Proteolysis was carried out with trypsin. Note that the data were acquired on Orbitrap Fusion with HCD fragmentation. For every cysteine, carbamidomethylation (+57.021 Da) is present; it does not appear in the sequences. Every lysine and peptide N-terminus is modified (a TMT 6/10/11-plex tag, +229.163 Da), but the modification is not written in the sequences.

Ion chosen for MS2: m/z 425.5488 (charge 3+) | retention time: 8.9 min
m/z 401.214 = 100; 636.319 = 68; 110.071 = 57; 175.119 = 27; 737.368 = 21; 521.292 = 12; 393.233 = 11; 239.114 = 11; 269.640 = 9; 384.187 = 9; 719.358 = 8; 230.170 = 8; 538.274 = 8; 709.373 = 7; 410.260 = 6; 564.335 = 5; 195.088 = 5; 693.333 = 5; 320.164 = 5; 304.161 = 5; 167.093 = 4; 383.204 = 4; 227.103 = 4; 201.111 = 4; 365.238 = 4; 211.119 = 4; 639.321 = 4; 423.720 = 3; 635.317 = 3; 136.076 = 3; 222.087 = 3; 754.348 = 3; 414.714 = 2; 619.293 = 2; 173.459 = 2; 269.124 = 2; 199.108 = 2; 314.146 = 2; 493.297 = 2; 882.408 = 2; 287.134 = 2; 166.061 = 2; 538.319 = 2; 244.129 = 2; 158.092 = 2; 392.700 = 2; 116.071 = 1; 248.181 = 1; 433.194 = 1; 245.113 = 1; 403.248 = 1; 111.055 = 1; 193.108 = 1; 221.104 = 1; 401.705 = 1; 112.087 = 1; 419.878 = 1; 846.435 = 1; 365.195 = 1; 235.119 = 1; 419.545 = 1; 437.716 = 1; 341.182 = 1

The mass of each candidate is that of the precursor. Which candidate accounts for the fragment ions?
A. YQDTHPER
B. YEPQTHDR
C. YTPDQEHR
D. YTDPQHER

A, peptide YQDTHPER.

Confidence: 99%
Labelled peaks: 110.07 is imm H, 112.09 is imm R-NH3, 136.08 is imm Y, 158.09 is y_1-NH3, 175.12 is y_1, 199.11 is PE-CO internal, 201.11 is y_3++, 211.12 is TH-CO internal, 221.10 is TH-H2O internal, 227.10 is PE internal, 230.17 is tag ion, 235.12 is HP internal, 239.11 is TH internal, 269.64 is y_4++, 287.13 is y_2-NH3, 304.16 is y_2, 320.16 is y_5++, 365.24 is a_1, 383.20 is y_3-H2O, 384.19 is y_3-NH3, 393.23 is b_1, 401.21 is y_3, 419.55 is prec-H2O+++, 419.88 is prec-NH3+++, 433.19 is y_7-NH3++, 437.72 is b_5++, 493.30 is a_2, 521.29 is b_2, 538.27 is y_4, 619.29 is b_3-NH3, 636.32 is b_3, 639.32 is y_5, 709.37 is a_4, 719.36 is b_4-H2O, 737.37 is b_4, 754.35 is y_6, 882.41 is y_7